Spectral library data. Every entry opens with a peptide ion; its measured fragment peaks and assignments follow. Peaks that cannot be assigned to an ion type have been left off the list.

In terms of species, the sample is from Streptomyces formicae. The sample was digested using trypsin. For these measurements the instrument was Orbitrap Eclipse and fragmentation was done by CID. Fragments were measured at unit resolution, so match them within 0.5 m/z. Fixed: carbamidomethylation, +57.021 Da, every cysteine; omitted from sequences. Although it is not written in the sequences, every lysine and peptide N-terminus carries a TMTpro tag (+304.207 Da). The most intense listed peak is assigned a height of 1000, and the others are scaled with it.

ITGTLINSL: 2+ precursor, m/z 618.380
219.15; 45 <y2>
315.19; 87 <y3-H2O>
333.15; 167 <y3>
418.33; 124 <b1>
428.29; 24 <y4-H2O>
429.29; 58 <y4-NH3>
446.27; 73 <y4>
519.33; 43 <b2>
559.41; 39 <y5>
609.40; 1000 <precursor-H2O++>
677.45; 51 <b4>
790.50; 279 <b5>
818.47; 86 <y8>
903.57; 660 <b6>
904.65; 38 <b6 iso1>
1017.59; 149 <b7>
1018.47; 16 <b7 iso1>
Probability correct: 99%